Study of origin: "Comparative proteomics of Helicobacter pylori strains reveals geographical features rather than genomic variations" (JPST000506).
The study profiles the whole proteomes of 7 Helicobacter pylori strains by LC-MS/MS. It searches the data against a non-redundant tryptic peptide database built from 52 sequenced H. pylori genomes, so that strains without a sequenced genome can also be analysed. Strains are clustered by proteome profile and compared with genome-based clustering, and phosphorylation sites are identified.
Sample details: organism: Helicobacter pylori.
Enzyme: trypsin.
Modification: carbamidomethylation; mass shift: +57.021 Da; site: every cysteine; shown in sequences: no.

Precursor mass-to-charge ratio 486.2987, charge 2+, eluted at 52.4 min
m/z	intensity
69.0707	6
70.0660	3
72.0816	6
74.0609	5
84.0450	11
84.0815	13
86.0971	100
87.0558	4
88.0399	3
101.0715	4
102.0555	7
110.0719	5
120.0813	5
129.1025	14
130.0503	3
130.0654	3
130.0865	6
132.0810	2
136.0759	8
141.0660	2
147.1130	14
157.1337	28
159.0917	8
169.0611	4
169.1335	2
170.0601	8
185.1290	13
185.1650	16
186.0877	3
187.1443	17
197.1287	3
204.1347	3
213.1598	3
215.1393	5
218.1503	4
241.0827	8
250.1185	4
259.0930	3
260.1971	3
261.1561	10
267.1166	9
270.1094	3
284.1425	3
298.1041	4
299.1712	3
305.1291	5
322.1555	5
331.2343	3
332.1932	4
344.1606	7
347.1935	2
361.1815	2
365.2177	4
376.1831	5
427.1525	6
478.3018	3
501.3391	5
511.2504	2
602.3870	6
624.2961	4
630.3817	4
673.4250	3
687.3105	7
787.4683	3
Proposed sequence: IANATGLALK
Reliability: toss-up
Alternatives: IANATGLAIK [toss-up]
Peak assignments, assuming the first:
69.0707	6	none
70.0660	3	none
72.0816	6	none
74.0609	5	Imm-T
84.0450	11	none
84.0815	13	Imm-K-NH3
86.0971	100	Imm-L/I
87.0558	4	Imm-N
88.0399	3	none
101.0715	4	none
102.0555	7	none
110.0719	5	none
120.0813	5	none
129.1025	14	y1-H2O
130.0503	3	none
130.0654	3	none
130.0865	6	y1-NH3
132.0810	2	none
136.0759	8	none
141.0660	2	none
147.1130	14	y1
157.1337	28	a2
159.0917	8	none
169.0611	4	none
169.1335	2	none
170.0601	8	none
185.1290	13	b2
185.1650	16	none
186.0877	3	none
187.1443	17	none
197.1287	3	none
204.1347	3	none
213.1598	3	none
215.1393	5	none
218.1503	4	none
241.0827	8	none
250.1185	4	none
259.0930	3	none
260.1971	3	y2
261.1561	10	none
267.1166	9	none
270.1094	3	none
284.1425	3	none
298.1041	4	none
299.1712	3	b3
305.1291	5	none
322.1555	5	none
331.2343	3	y3
332.1932	4	none
344.1606	7	none
347.1935	2	none
361.1815	2	none
365.2177	4	none
376.1831	5	none
427.1525	6	none
478.3018	3	none
501.3391	5	y5
511.2504	2	b6-NH3
602.3870	6	y6
624.2961	4	none
630.3817	4	none
673.4250	3	y7
687.3105	7	none
787.4683	3	y8